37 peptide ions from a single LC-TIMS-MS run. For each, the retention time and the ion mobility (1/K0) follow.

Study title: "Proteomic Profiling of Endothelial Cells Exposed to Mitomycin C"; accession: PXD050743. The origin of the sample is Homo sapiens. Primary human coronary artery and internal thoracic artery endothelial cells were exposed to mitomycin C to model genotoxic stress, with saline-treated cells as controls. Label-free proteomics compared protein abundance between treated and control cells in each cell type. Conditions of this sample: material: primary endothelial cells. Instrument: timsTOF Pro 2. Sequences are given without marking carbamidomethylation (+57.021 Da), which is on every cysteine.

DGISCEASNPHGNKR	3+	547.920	6.5	0.811
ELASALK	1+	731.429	8.9	1.074
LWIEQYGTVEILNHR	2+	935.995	47.9	1.205
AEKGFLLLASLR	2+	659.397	46.3	0.994
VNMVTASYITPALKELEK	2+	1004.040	49.5	1.272
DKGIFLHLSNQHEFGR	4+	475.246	26.5	0.795
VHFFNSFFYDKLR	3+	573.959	42.7	0.872
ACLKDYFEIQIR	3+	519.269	42.2	0.792
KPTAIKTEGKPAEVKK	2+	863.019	6.2	1.122
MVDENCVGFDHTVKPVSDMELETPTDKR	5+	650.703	31.4	0.931
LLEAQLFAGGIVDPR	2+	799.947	52.7	1.104
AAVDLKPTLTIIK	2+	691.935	37.3	1.041
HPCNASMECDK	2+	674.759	6.1	0.961
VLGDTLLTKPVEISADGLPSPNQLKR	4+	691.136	48.3	0.994
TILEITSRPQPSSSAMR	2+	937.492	24.8	1.168
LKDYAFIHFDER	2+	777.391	30.2	1.062
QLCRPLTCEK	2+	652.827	9.7	0.963
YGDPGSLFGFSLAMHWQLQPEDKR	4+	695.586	58.8	0.966
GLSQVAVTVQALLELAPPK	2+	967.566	63.2	1.294
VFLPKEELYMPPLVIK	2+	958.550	55.0	1.217
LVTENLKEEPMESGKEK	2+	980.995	14.2	1.172
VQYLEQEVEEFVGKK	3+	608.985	46.4	0.865
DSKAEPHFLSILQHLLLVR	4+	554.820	61.5	0.882
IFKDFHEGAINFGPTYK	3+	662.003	32.8	0.885
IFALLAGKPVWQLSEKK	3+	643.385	47.2	0.959
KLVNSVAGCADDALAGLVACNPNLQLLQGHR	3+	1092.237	54.1	1.280
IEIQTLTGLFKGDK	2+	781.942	48.6	1.063
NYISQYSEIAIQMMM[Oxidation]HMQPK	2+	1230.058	56.5	1.471
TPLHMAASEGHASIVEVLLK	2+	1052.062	44.0	1.335
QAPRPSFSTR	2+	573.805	9.8	0.897
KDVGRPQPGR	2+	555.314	5.6	0.875
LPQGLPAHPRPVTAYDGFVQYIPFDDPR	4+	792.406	52.2	1.064
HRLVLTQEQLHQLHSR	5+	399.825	13.7	0.738
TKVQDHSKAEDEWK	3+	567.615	7.0	0.856
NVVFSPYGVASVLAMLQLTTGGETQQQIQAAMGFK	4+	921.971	64.2	1.154
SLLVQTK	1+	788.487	9.8	1.073
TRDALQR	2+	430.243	5.9	0.798